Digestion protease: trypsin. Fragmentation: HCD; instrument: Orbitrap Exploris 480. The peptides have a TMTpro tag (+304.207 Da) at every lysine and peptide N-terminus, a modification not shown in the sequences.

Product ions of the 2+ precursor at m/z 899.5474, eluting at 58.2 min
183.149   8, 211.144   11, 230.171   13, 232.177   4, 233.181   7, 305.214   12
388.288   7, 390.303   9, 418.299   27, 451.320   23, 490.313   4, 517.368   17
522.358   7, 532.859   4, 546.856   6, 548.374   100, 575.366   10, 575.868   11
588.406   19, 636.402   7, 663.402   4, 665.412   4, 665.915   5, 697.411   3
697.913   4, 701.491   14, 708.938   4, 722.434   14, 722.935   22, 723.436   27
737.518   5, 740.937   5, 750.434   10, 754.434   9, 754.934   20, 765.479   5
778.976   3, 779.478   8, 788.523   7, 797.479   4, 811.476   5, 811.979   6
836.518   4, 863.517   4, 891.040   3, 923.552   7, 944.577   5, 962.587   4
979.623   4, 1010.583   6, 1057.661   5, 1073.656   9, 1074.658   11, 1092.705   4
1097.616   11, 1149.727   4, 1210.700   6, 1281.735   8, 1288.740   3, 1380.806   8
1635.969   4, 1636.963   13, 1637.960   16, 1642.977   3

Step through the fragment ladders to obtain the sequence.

At charge 2+, a precursor m/z of 899.5474 gives a neutral mass of 1797.080 Da.

y series read C-terminus first; origin at water plus a proton (19.018):
y1 451.320: +432.302 = K(+304.21)
y2 522.358: +71.038 = A
y3 636.402: +114.044 = N
y4 723.436: +87.034 = S
y5 836.518: +113.082 = L/I
y6 923.552: +87.034 = S
y7 1010.583: +87.031 = S
y8 1097.616: +87.033 = S
y9 1210.700: +113.084 = L/I
y10 1281.735: +71.035 = A
y11 1380.806: +99.071 = V
Going from the last y ion to the whole peptide (MH+): 417.28 = L/I with the terminal +304.21

b ladder, starting at 1.007 for a proton, read from the N-terminus:
b1 418.299: +417.292 = L/I with the terminal +304.21
b2 517.368: +99.069 = V
b3 588.406: +71.038 = A
b4 701.491: +113.085 = L/I
b5 788.523: +87.032 = S
b7 962.587: +174.064 = a gap that fits A + C, or S + S (order open)

Matched peptide: IVALSSSLSNAK. Calculated mass: 1797.086 Da. The steps do not tell L from I, so the letters chosen there are not shown by the ladders.

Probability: 90%
Matched peaks:
- 723.436: y4
- 418.299: b1
- 451.320: y1
- 588.406: b3
- 517.368: b2
- 701.491: b4
- 305.214: cleaved tag
- 1097.616: y8
- 390.303: a1
- 1281.735: y10
- 1380.806: y11
- 522.358: y2
- 636.402: y3
- 923.552: y6
- 788.523: b5
- 1010.583: y7
- 1210.700: y9
- 944.577: b7-H2O
- 1057.661: b8-H2O
- 836.518: y5
- 962.587: b7
- 891.040: prec-NH3++